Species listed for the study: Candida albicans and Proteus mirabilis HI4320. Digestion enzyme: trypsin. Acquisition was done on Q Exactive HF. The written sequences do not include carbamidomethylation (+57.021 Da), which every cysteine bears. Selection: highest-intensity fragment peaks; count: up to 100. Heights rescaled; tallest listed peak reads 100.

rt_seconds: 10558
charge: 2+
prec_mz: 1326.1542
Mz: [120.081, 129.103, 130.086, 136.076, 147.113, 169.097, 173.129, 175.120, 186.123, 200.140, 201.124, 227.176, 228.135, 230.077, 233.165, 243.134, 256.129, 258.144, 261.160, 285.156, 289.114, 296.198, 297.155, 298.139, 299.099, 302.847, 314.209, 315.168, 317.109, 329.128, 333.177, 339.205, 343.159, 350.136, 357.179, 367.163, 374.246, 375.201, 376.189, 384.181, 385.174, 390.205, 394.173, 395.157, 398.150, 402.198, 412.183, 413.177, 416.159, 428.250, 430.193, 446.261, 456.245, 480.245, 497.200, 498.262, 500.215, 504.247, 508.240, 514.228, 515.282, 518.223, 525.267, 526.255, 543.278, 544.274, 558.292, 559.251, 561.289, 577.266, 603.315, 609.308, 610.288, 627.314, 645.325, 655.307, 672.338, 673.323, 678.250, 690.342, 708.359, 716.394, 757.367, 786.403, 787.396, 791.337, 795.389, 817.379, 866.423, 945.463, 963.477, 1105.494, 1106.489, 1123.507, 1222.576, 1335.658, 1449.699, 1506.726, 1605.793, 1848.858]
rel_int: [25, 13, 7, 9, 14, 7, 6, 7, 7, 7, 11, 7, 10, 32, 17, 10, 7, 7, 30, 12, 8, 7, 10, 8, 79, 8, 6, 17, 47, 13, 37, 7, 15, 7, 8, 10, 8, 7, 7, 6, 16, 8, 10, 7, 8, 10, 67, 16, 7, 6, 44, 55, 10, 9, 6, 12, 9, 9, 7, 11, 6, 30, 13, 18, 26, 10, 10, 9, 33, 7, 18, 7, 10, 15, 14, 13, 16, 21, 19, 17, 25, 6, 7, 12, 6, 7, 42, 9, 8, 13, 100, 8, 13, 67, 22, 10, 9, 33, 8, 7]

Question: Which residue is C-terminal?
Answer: K, lysine.

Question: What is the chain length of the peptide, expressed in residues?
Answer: It has 24 residues.

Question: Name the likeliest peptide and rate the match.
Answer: DNSILFIENVGNLVCPASFDLGEK - secure

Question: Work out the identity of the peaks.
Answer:
120.081  immonium F
129.103  y1-H2O
130.086  y1-NH3
147.113  y1
169.097  internal-PA
173.129  internal-SI-CO
200.140  internal-NL-CO
201.124  internal-SI
227.176  internal-IL
228.135  internal-NL
230.077  b2
233.165  internal-LF-CO
243.134  internal-IE
256.129  internal-PAS
258.144  y2-H2O
261.160  internal-LF
285.156  internal-GNL
289.114  a3
296.198  internal-SIL-H2O
299.099  b3-H2O
314.209  internal-SIL
315.168  y3-H2O
317.109  b3
329.128  internal-CPA
333.177  y3
343.159  internal-ENV
350.136  internal-SFD
357.179  internal-IEN
374.246  internal-ILF
376.189  internal-FDL
390.205  internal-FIE
402.198  a4
412.183  b4-H2O
416.159  internal-CPAS
428.250  y4-H2O
430.193  b4
446.261  y4
456.245  internal-IENV
504.247  internal-FIEN
515.282  a5
518.223  internal-PASFD
525.267  b5-H2O
526.255  b5-NH3
543.278  b5
561.289  y5
672.338  b6-H2O
673.323  b6-NH3
690.342  b6
708.359  y6
786.403  b7-NH3
795.389  y7
866.423  y8
945.463  y9-H2O
963.477  y9
1105.494  y10-H2O
1106.489  y10-NH3
1123.507  y10
1222.576  y11
1335.658  y12
1449.699  y13
1506.726  y14
1605.793  y15

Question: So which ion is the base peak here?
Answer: The peak at m/z 963.477 belongs to y9, i.e. the last 9 residues (PASFDLGEK), charge 1+.

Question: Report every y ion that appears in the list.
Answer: y1, y3, y4, y5, y6, y7, y8, y9, y10, y11, y12, y13, y14 and y15.

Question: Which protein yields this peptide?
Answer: Hydrogenase maturation factor HypB (hypB, B4F2X3, Proteus mirabilis), residues 292 to 315.